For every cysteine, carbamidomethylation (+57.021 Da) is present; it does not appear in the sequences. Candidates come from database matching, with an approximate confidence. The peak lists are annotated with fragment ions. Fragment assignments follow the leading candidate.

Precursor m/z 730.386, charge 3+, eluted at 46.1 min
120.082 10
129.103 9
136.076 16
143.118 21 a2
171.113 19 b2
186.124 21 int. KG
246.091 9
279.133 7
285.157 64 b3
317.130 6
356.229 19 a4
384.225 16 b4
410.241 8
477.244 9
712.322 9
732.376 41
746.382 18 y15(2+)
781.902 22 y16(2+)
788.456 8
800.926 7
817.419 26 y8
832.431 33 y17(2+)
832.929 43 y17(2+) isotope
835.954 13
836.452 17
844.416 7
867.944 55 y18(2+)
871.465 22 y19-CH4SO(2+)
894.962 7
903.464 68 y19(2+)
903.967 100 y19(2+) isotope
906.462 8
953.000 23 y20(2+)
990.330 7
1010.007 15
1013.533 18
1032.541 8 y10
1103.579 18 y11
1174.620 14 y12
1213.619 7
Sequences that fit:
  GLNVAATAAVM(ox)AASKGQGALSER (99%)
Formula: C90H157N29O32S
Monoisotopic mass: 2188.1270 Da
Organism: Homo sapiens

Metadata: This sample is of Homo sapiens origin. Digestion was done with trypsin. The fragmentation method was HCD.